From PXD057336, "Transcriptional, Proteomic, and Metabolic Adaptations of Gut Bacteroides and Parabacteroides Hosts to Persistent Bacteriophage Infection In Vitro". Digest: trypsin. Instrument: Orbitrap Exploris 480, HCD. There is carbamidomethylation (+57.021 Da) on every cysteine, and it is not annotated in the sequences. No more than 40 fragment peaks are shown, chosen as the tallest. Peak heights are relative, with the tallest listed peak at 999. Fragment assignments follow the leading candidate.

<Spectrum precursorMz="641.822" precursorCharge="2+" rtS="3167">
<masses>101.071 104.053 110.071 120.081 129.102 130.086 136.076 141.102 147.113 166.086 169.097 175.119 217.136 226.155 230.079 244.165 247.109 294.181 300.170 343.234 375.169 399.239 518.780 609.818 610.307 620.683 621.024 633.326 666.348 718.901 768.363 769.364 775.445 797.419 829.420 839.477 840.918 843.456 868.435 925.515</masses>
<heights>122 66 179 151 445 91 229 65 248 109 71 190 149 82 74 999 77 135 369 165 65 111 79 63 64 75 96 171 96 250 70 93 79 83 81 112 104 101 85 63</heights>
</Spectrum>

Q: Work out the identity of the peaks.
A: 147.113 is y1; 294.181 is y2; 797.419 is y6; 925.515 is y7; 230.079 is b2; 129.102 is y1-18; 130.086 is y1-17; 666.348 is y5-17; 518.780 is y8-17^2; 101.071 is imm. Q; 120.081 is imm. F

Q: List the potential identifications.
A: NDQKNFEIFK
Certainty: 99%

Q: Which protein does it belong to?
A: TPR domain-containing protein (BT_3937, Q8A0T4, Bacteroides thetaiotaomicron), residues 23 to 32; it is shared, with other genes numbering 13.